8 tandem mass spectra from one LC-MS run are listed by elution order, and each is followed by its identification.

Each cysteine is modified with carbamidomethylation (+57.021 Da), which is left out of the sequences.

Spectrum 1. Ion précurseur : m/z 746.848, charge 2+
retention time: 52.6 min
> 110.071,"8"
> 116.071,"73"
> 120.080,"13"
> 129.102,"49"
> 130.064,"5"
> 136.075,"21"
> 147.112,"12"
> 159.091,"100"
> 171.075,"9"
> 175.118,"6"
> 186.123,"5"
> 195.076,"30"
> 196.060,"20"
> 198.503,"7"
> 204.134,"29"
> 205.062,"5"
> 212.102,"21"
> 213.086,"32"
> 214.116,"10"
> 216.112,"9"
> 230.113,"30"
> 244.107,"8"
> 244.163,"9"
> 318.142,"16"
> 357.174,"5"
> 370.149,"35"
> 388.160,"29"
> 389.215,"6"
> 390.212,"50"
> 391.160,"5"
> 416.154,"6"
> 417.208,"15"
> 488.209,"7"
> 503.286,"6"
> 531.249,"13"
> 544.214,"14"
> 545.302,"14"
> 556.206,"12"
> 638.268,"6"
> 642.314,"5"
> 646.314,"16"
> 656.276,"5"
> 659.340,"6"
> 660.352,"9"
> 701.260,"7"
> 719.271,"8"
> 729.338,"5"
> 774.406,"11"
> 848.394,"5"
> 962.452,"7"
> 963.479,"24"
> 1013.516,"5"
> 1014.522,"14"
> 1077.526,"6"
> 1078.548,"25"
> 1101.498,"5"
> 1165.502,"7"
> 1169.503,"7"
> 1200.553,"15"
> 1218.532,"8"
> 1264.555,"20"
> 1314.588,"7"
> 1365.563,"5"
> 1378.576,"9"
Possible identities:
1) GDGWGM[Oxidation]VKPGYVNP (fairly confident)
Mods: oxidation on M6 | Protein: CENP-V/GFA domain-containing protein (SMACR_01804, A0A8S9A3H4)
Interpreted peaks:
116.071  y1
230.113  y2
646.314  y6
774.406  y7
1077.526  y10
416.154  b4
719.271  b7
212.102  y2-H2O
213.086  y2-NH3
556.206  b6-CH4SO
701.260  b7-H2O
388.160  a4
318.142  PGY internal
417.208  PGYV internal
531.249  PGYVN internal
136.075  immonium Y
159.091  immonium W

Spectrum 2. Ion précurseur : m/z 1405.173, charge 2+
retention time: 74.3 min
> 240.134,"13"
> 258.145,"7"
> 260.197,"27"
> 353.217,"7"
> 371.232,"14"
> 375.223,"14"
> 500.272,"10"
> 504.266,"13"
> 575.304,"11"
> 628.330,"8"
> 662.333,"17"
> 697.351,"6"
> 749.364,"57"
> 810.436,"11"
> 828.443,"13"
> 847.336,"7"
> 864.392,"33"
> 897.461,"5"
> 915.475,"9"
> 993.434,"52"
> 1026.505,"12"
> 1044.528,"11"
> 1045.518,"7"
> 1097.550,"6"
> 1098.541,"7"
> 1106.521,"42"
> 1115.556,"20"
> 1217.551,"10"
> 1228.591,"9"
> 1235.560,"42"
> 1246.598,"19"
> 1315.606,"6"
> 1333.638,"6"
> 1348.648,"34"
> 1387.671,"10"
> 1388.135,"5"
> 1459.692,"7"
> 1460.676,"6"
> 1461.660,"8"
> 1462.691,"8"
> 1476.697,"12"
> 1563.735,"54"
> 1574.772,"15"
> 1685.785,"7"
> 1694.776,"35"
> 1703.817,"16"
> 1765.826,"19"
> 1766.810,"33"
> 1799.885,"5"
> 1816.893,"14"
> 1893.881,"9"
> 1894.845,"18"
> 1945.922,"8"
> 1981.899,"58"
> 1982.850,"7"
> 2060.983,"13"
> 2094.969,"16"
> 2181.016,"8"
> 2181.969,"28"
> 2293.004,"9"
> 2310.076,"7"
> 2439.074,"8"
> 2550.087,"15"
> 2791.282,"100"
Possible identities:
1) EKIEQSLSEAMSQLEIEDSSAEDLK (confident)
Mods: none | Protein: non-chaperonin molecular chaperone ATPase (SMACR_04972, A0A8S8ZGD3)
Interpreted peaks:
260.197  y2
375.223  y3
504.266  y4
575.304  y5
662.333  y6
749.364  y7
864.392  y8
993.434  y9
1106.521  y10
1235.560  y11
1348.648  y12
1476.697  y13
1563.735  y14
1694.776  y15
1765.826  y16
1894.845  y17
1981.899  y18
2094.969  y19
2310.076  y21
2439.074  y22
258.145  b2
371.232  b3
500.272  b4
628.330  b5
828.443  b7
915.475  b8
1044.528  b9
1115.556  b10
1246.598  b11
1333.638  b12
1574.772  b14
1703.817  b15
1816.893  b16
1945.922  b17
2060.983  b18
1217.551  y11-H2O
1459.692  y13-NH3
2293.004  y21-NH3
240.134  b2-H2O
353.217  b3-H2O
697.351  b6-H2O
810.436  b7-H2O
897.461  b8-H2O
1026.505  b9-H2O
1097.550  b10-H2O
1098.541  b10-NH3
1228.591  b11-H2O
1315.606  b12-H2O
1685.785  b15-H2O
1799.885  b16-NH3

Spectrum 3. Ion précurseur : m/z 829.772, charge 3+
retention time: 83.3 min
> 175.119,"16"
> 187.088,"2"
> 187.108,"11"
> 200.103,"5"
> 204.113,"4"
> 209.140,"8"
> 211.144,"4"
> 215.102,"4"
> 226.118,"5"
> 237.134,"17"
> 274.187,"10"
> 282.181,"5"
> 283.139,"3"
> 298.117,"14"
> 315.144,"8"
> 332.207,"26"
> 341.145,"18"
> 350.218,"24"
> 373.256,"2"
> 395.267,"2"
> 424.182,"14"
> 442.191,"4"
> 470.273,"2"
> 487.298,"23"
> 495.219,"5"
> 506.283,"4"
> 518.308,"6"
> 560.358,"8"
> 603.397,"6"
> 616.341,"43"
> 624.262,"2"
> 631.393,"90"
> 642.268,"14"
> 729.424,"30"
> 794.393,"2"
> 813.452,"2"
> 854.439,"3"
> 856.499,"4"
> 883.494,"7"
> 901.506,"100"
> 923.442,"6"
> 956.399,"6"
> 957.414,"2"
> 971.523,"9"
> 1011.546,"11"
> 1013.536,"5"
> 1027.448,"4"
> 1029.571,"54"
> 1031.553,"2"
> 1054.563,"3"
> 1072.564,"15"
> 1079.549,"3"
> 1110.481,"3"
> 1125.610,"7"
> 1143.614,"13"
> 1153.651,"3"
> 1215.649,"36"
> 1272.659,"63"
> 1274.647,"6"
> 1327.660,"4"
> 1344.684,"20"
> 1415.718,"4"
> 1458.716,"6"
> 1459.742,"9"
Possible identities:
1) HVLPLAPGADTAEWQATIENVVR (confident)
Mods: none | Protein: Pro-apoptotic serine protease NMA111 (SMACR_12614, A0A8S8ZTL7)
Interpreted peaks:
175.119  y1
274.187  y2
373.256  y3
487.298  y4
616.341  y5
729.424  y6
901.506  y8
1029.571  y9
1215.649  y10
1344.684  y11
1415.718  y12
237.134  b2
350.218  b3
560.358  b5
631.393  b6
856.499  b9
971.523  b10
1072.564  b11
1143.614  b12
1272.659  b13
1458.716  b14
470.273  y4-NH3
813.452  y7-NH3
883.494  y8-H2O
1011.546  y9-H2O
506.283  y9-H2O 2+
1327.660  y11-NH3
332.207  b3-H2O
1054.563  b11-H2O
1125.610  b12-H2O
209.140  a2
603.397  a6
200.103  QA internal
211.144  LP internal
226.118  APG internal
282.181  PLA internal
315.144  WQ internal
341.145  PGAD internal
395.267  LPLA internal
442.191  PGADT internal

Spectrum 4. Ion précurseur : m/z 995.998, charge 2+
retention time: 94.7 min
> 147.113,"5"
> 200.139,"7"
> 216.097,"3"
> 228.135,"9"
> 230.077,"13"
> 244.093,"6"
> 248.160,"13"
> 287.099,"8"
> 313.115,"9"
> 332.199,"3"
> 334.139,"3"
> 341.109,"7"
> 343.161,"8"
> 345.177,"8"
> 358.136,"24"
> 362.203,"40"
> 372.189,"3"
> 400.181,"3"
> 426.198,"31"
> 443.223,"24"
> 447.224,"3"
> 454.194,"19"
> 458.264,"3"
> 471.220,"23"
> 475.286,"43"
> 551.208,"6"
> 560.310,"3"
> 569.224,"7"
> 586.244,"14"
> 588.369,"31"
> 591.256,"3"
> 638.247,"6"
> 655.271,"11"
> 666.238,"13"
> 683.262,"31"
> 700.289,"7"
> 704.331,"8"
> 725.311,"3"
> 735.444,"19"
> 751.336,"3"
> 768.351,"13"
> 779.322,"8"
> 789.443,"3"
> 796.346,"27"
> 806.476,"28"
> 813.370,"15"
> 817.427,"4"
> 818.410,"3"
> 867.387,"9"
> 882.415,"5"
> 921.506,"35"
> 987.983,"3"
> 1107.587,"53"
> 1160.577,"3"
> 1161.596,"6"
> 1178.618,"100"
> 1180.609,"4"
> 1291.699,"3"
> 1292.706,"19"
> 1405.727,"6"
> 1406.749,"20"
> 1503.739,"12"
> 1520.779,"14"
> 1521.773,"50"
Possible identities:
1) AGDNIDNIAWDAFLLNTK (confident)
Mods: none | Protein: Peptide hydrolase (SMACR_01180, A0A8S8ZSW9)
Interpreted peaks:
147.113  y1
248.160  y2
362.203  y3
475.286  y4
588.369  y5
735.444  y6
806.476  y7
921.506  y8
1107.587  y9
1178.618  y10
1291.699  y11
1405.727  y12
1520.779  y13
817.427  y14 2+
244.093  b3
358.136  b4
471.220  b5
586.244  b6
700.289  b7
813.370  b8
345.177  y3-NH3
458.264  y4-NH3
789.443  y7-NH3
1161.596  y10-NH3
1503.739  y13-NH3
341.109  b4-NH3
454.194  b5-NH3
569.224  b6-NH3
683.262  b7-NH3
796.346  b8-NH3
867.387  b9-NH3
216.097  a3
443.223  a5
200.139  NI-CO internal
228.135  NI internal
230.077  DN internal
287.099  GDN internal
332.199  AFL internal
334.139  DAF internal
343.161  DNI internal
400.181  GDNI internal
447.224  DAFL internal

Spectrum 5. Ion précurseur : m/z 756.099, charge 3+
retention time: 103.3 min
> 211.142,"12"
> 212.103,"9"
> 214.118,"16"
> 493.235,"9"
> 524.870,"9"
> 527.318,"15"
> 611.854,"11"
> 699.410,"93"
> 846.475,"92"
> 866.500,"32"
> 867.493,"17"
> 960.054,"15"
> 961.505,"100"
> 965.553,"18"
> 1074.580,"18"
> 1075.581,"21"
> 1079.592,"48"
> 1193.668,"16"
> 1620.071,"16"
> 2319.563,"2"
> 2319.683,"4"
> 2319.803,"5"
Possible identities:
1) KGLLDPLEVNLLDFPNISIR (fairly confident)
Mods: none | Protein: MPN domain-containing protein (SMACR_02111, A0A8S8ZKF6)
Interpreted peaks:
699.410  y6
846.475  y7
961.505  y8
1074.580  y9
527.318  b5
866.500  b8
965.553  b9
1079.592  b10
211.142  PL internal
212.103  PN internal
214.118  VN internal
1075.581  y9 iso1

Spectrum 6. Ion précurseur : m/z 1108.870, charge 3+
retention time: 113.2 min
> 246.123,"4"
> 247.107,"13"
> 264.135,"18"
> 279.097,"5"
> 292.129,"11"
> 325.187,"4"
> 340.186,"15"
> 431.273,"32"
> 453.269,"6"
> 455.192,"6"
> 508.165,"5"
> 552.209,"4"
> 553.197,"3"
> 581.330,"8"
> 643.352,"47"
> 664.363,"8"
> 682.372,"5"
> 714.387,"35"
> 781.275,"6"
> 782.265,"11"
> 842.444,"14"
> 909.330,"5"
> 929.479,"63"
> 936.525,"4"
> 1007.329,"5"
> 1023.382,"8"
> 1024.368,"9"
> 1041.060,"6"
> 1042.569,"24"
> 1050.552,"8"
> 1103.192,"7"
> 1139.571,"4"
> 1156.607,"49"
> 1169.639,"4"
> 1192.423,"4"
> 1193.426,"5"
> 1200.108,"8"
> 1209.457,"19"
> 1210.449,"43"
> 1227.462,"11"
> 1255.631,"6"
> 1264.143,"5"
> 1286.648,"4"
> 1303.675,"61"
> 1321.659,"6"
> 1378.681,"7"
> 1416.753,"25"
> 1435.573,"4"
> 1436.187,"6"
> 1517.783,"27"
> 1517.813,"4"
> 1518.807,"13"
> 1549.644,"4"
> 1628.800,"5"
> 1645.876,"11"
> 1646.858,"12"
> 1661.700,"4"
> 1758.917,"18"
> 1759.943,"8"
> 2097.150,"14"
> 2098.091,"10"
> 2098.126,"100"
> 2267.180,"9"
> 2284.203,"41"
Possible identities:
1) QYYDNDQNWPELLQTLFNLSQAPDAGKR (confident)
Mods: none | Protein: Importin N-terminal domain-containing protein (SMACR_03526, A0A8S9A677)
Interpreted peaks:
431.273  y4
643.352  y6
714.387  y7
842.444  y8
929.479  y9
1042.569  y10
1156.607  y11
1303.675  y12
1416.753  y13
1517.813  y14
1645.876  y15
936.525  y17 2+
2098.126  y19
2284.203  y20
292.129  b2
455.192  b3
1227.462  b9
1139.571  y11-NH3
1286.648  y12-NH3
1041.060  y19-NH3 2+
2267.180  y20-NH3
552.209  b4-H2O
553.197  b4-NH3
781.275  b6-H2O
782.265  b6-NH3
909.330  b7-H2O
1023.382  b8-H2O
1024.368  b8-NH3
1209.457  b9-H2O
1210.449  b9-NH3
264.135  a2
1103.192  p-NH3 3+
279.097  YD internal
340.186  PEL internal
453.269  PELL internal
508.165  YDND internal
581.330  PELLQ internal
682.372  PELLQT internal

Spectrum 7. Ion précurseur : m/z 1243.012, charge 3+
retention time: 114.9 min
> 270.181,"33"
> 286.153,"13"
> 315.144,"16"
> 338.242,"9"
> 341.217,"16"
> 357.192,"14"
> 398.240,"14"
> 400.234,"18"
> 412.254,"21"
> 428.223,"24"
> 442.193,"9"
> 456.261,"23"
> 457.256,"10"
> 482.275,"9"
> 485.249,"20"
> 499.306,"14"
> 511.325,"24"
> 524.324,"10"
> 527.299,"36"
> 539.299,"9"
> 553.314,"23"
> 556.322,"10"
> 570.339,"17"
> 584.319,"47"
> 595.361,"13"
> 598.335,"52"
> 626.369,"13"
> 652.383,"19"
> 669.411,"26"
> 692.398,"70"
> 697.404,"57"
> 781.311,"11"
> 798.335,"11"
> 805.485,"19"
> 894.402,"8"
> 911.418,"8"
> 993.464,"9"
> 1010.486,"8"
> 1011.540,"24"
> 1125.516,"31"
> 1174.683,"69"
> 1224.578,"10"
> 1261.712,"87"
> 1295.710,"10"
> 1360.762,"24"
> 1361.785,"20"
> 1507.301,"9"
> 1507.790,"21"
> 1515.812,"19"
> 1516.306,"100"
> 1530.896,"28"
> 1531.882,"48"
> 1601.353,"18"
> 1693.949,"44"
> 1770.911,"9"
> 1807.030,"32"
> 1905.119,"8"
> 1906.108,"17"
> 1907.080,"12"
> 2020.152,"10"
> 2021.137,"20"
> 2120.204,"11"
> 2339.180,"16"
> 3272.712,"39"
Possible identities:
1) AVVWAGLPSQENGNALVDVLYGLVSPSGKLPYTIAK (fairly confident)
Mods: none | Protein: Beta-glucosidase cel3A (SMACR_05638, A0A8S8ZIP8)
Interpreted peaks:
692.398  y6
805.485  y7
1174.683  y11
1261.712  y12
1530.896  y15
1693.949  y16
1807.030  y17
1906.108  y18
2021.137  y19
2120.204  y20
1515.812  y29 2+
270.181  b3
456.261  b4
527.299  b5
584.319  b6
697.404  b7
1507.301  y29-NH3 2+
499.306  a5
556.322  a6
669.411  a7
286.153  VW internal
315.144  WAG internal
357.192  VWA internal
398.240  NALV internal
442.193  PSQE internal
1507.790  y29-NH3 2+ iso1

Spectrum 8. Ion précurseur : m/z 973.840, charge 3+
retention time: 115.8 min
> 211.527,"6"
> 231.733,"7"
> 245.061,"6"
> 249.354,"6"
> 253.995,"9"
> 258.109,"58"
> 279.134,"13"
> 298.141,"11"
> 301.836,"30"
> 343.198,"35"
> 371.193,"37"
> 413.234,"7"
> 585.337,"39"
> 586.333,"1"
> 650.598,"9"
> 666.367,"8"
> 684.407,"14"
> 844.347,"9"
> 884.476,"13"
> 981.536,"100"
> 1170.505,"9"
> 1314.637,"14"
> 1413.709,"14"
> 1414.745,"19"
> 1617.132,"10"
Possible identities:
1) AADLIDALDVGMAHIVDAFPAEVPAIER (fairly confident)
Mods: none | Protein: Inositol polyphosphate-related phosphatase domain-containing protein (SMACR_02726, A0A8S8ZZU0)
Interpreted peaks:
585.337  y5
684.407  y6
884.476  y8
981.536  y9
258.109  b3
371.193  b4
343.198  a4
298.141  PAE internal

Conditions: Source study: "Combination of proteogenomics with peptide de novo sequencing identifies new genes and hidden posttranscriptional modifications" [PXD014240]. Sample origin: Sordaria macrospora. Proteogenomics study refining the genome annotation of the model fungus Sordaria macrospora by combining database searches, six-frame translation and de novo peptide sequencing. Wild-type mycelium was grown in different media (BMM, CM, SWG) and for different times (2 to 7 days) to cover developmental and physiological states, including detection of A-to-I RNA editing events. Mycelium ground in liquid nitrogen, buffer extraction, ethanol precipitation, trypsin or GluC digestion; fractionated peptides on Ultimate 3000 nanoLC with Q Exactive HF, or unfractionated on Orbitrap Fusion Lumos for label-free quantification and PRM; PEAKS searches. Experimental condition: strain: R19027 (wild type); genotype: wild type; genome: PRJNA391581; material: mycelium; time: 7 days; medium: BMM liquid medium; method: trypsin digestion, pH 8. Digestion was done with trypsin.